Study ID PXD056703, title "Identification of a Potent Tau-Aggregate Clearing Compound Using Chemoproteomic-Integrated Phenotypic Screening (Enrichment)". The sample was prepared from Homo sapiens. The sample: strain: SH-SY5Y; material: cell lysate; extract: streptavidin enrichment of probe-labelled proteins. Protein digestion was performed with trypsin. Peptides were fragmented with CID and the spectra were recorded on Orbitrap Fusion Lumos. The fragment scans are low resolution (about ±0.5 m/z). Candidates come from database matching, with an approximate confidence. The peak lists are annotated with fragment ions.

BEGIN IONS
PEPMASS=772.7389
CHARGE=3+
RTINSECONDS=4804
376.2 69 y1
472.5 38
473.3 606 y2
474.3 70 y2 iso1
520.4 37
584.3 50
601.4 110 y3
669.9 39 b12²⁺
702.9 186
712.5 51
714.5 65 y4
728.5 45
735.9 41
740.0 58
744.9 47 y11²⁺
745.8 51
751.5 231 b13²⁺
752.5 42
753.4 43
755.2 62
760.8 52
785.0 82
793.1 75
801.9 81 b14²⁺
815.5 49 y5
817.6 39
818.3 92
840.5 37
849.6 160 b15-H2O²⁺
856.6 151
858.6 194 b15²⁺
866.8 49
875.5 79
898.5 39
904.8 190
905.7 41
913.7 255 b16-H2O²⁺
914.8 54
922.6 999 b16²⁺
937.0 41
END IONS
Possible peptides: {"YGMNPHQTPAQLYTLQPK[+229.1629]": "90%"}
Molecular formula: C102[13C]4H163N26[15N]O29S; Calculated monoisotopic mass: 2315.1935 Da; Precursor mass error: +0.6 ppm; Matched intensity: 63%; Bond coverage: 7 of 17; Order not shown by the fragments: Y1-Q7, T8-L12